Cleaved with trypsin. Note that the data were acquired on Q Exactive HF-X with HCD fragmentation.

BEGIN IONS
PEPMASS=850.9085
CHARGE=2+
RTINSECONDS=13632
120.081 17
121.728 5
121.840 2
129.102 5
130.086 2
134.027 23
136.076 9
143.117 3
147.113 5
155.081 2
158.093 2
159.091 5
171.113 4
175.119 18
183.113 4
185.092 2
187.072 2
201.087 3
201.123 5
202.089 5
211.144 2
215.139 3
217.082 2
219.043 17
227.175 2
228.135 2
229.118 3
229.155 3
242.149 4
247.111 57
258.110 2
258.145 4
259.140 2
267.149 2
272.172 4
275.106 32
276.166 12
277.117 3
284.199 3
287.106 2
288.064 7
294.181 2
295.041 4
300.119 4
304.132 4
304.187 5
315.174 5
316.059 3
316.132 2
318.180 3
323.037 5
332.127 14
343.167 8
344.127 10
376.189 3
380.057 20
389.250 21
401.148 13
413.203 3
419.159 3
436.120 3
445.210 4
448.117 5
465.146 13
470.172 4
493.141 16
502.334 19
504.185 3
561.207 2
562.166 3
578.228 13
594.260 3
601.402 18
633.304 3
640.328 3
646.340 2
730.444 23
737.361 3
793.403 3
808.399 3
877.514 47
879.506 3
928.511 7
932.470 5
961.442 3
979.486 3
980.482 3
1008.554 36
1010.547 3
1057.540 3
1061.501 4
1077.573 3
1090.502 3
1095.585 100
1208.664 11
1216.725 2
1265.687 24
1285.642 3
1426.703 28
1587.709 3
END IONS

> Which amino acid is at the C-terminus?
Arginine (R)

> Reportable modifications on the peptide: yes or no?
Affirmative: carboxymethylation on C2 and carboxymethylation on C3.

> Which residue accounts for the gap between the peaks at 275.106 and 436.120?
Peak-to-peak difference 161.014; matches cysteine (C) with carboxymethylation, residue mass 161.015.

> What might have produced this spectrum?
{"LC[Carboxymethyl]C[Carboxymethyl]GLSMFEVILTR": "99%"}

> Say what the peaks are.
y9 = 1095.59, a2 = 247.11, y7 = 877.51, y8 = 1008.55, b2 = 275.11, y12 = 1426.70, y11 = 1265.69, y6 = 730.44, y3 = 389.25, int C[Carboxymethyl]C[Carboxymethyl]G = 380.06, y4 = 502.33, y1 = 175.12, y5 = 601.40, imm F = 120.08, int C[Carboxymethyl]G = 219.04, b4 = 493.14, int C[Carboxymethyl]GL = 332.13, a4 = 465.15, y2 = 276.17, y10 = 1208.66, int C[Carboxymethyl]C[Carboxymethyl] = 323.04, int LS = 201.12, int C[Carboxymethyl]C[Carboxymethyl]-CO = 295.04, int LS-H2O = 183.11, int GLS = 258.15, int GL = 171.11, y9-H2O = 1077.57, int FE = 277.12, int EV = 229.12, int GL-CO = 143.12, int C[Carboxymethyl]GLS = 419.16, y13 = 1587.71, int FEV = 376.19, b3 = 436.12, int LT = 215.14, int IL = 227.18, y1-NH3 = 158.09, y2-NH3 = 259.14